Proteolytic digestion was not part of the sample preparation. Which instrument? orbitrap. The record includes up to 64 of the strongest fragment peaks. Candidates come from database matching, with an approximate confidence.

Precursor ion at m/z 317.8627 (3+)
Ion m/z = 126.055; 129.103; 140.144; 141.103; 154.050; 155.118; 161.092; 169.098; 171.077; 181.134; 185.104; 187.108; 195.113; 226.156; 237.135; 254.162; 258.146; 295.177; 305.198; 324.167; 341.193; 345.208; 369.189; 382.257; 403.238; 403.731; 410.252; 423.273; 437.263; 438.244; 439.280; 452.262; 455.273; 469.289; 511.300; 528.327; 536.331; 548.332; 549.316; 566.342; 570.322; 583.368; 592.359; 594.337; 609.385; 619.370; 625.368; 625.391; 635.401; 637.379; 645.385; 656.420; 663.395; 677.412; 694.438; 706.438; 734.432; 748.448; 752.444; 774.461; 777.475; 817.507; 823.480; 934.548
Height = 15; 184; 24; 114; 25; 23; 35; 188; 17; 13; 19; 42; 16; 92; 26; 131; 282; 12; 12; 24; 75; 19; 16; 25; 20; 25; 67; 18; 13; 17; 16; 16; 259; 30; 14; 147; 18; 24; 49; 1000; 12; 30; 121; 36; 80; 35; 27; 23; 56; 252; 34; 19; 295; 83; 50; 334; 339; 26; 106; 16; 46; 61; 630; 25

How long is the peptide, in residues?
It contains 9 residues.

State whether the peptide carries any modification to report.
No, none to report.

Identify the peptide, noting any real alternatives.
KPRSPKPAA
Confidence: 0.99

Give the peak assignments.
141.103 = internal PA-CO, 161.092 = y2, 169.098 = internal PA, 226.156 = b2, 254.162 = internal PR, 258.146 = y3, 341.193 = internal PRS, 382.257 = b3, 403.238 = y8-H2O++, 403.731 = y8-NH3++, 438.244 = internal PRSP, 452.262 = b4-NH3, 469.289 = b4, 548.332 = b5-H2O, 549.316 = b5-NH3, 566.342 = b5, 570.322 = y6, 663.395 = internal PRSPKP, 677.412 = b6-NH3, 694.438 = b6, 774.461 = b7-NH3, 823.480 = y8

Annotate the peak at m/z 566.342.
m/z 566.342 = b5; the first 5 residues (KPRSP), charge 1+.

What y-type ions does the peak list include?
y2, y3, y6 and y8.